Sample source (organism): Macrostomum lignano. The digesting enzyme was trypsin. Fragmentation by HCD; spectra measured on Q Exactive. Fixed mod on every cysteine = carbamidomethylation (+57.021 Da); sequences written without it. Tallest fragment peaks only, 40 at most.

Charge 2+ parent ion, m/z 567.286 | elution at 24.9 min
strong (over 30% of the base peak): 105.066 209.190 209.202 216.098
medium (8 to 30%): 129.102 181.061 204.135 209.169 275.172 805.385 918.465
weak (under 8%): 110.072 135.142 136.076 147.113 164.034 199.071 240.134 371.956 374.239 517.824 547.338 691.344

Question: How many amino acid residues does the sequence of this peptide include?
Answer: It contains 11 residues.

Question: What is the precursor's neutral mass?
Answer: 1132.557 Da; that is (m/z − 1.00728) times 2.

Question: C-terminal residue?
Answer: Lysine, symbol K.

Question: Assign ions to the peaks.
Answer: 129.102 y1-H2O, 147.113 y1, 199.071 b2-NH3, 204.135 y2, 216.098 b2, 275.172 y3, 374.239 y4, 691.344 y7, 805.385 y8, 918.465 y9

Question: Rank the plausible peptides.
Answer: SQINGEMVAGK (confident)

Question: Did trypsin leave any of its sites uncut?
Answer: Missed sites: 0.